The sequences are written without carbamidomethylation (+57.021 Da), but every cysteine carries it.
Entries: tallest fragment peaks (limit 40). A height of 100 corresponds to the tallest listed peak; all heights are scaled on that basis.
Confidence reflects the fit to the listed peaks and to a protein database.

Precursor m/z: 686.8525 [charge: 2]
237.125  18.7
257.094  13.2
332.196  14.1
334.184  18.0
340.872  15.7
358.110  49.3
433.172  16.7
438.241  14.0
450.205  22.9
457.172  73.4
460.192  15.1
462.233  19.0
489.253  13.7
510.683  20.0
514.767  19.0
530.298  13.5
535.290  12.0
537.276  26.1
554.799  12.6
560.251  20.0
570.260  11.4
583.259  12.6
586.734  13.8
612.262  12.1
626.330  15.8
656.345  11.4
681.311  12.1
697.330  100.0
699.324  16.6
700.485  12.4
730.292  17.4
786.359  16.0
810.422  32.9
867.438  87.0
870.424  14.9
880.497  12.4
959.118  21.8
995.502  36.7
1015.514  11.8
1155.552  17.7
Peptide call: TYLQGLPYFDR
Est. probability: 99%
Chemical formula: C65H93N15O18 | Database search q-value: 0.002 | Source protein: NADH dehydrogenase subunit 7 (CHLRE_09g405850v5, Q6V9A8) | Residues: 132-142 | Neutral mass: 1371.690 Da | Residues the ladder does not order: T1-Y2, P7-R11
Peak annotations: 697.330 (y(5)); 867.438 (y(7)); 995.502 (y(8)); 810.422 (y(6)); 237.125 (a(2)); 489.253 (y(8)-H2O²⁺); 554.799 (y(9)²⁺); 583.259 (y(4)-NH3)

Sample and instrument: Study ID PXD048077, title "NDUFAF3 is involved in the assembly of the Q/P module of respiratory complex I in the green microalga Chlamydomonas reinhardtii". Sample: Chlamydomonas reinhardtii. The study asks how mitochondrial complex I, including the ferredoxin bridge and carbonic anhydrase domain, is assembled in Chlamydomonas reinhardtii, focusing on the assembly factor NDUFAF3. Mitochondria from a strain with C-terminally 3xFLAG-tagged NDUFAF3 were used for anti-FLAG immunoprecipitations, compared with wild-type mitochondria. Protein G immunoprecipitations with or without TYKY antibodies were also run, and interacting proteins were identified by mass spectrometry. Experimental condition: material: purified mitochondria; extract: immunoprecipitation eluate. Protein cleavage by trypsin. Mass spectrometer used: Q Exactive.